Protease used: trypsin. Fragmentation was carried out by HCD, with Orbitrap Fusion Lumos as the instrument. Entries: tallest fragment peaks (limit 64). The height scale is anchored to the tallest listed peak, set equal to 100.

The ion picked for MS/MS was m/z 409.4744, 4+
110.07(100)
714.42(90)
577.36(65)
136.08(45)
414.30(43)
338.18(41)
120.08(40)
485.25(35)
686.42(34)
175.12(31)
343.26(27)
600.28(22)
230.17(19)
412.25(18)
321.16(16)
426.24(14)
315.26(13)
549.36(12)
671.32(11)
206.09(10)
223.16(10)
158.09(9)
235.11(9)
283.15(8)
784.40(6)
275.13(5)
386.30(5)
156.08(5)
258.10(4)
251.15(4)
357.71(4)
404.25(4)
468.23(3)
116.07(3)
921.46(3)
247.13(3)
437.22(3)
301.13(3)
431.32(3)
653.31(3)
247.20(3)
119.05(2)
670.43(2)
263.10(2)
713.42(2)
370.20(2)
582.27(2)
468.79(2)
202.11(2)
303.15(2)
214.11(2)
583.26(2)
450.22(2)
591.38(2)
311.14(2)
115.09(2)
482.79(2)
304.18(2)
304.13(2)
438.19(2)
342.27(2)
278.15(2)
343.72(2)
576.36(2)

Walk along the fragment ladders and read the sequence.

The precursor ion (m/z 409.4744, charge 4+) has a neutral mass of 1633.868 Da.

y ladder, read from the C-terminal end, beginning with water plus a proton (19.018):
y1 175.12: +156.10 = R
y2 338.18: +163.06 = Y
y3 485.25: +147.07 = F
y4 600.28: +115.03 = D
y5 671.32: +71.04 = A
y6 784.40: +113.08 = L/I
y7 921.46: +137.06 = H
Taking the last y ion from MH+ leaves 713.42 = unidentified residues

With a proton (1.007) as the starting point, the b ladder from the N-terminus reads:
b1 343.26: +342.25 = L/I with the terminal +229.16
b2 414.30: +71.04 = A
b3 577.36: +163.06 = Y
b4 714.42: +137.06 = H

The spectrum matches (+229.16)-IAYHHIADFYR, whose calculated mass is 1633.857 Da. Telling L from I takes more than these masses.

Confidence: very strong
Peak assignments: 175.12 -> y1+ +R; 338.18 -> y2+ +Y; 485.25 -> y3+ +F; 600.28 -> y4+ +D; 671.32 -> y5+ +A; 784.40 -> y6+ +I; 921.46 -> y7+ +H; 343.26 -> b1+ +(+229.16)-I; 414.30 -> b2+ +A; 577.36 -> b3+ +Y; 714.42 -> b4+ +H; 357.71 -> b4++; 426.24 -> b5++ +H; 482.79 -> b6++ +I; 158.09 -> y1-NH3+; 321.16 -> y2-NH3+; 468.23 -> y3-NH3+; 582.27 -> y4-H2O+; 583.26 -> y4-NH3+; 653.31 -> y5-H2O+; 315.26 -> a1+; 386.30 -> a2+; 549.36 -> a3+; 686.42 -> a4+; 223.16 -> internal HI-CO; 235.11 -> internal AY; 247.13 -> internal HH-CO; 251.15 -> internal HI; 263.10 -> internal DF; 275.13 -> internal HH; 283.15 -> internal FY-CO; 301.13 -> internal YH; 311.14 -> internal FY; 437.22 -> internal HIAD; 438.19 -> internal YHH; 110.07 -> imm. H; 120.08 -> imm. F; 136.08 -> imm. Y; 230.17 -> whole tag